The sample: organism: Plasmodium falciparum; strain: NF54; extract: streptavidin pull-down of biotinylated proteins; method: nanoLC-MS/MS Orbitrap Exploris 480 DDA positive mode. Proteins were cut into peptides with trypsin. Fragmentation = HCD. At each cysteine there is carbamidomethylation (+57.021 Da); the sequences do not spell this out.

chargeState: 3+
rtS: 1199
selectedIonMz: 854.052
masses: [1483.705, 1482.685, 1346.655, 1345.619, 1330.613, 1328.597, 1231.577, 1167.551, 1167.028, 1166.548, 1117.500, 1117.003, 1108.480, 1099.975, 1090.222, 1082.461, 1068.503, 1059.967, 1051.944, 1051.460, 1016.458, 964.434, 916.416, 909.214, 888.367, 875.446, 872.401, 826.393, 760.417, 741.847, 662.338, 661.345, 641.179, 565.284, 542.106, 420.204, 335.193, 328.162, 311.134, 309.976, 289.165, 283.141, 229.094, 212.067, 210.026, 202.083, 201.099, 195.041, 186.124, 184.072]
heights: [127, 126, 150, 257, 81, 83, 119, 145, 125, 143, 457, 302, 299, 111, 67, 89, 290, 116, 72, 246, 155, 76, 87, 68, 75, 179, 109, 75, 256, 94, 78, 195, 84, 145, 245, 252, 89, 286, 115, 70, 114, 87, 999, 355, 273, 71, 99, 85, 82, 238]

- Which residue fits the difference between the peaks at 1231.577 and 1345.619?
  The interval measures 114.042 and matches asparagine (N), residue mass 114.043.

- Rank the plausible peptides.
  NNVNSSNSNFHNNNQDVQIMNR, 0.99

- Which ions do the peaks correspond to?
  184.072: int. NS-H2O
201.099: a2
202.083: int. NS
212.067: b2-NH3
229.094: b2
289.165: y2
311.134: b3-NH3
328.162: b3
420.204: y3
661.345: y5
741.847: y12++
760.417: y6
872.401: y14++
875.446: y7
964.434: y16-NH3++
1016.458: y17++
1051.460: y18-NH3++
1059.967: y18++
1108.480: y19-NH3++
1117.003: y19++
1117.500: y19++ iso1
1166.548: y20++
1231.577: y10
1328.597: y11-NH3
1345.619: y11
1482.685: y12

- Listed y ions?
  y2, y3, y5, y6, y7, y10, y11, y12, y14, y17, y18, y19 and y20.

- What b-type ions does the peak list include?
  b2 and b3.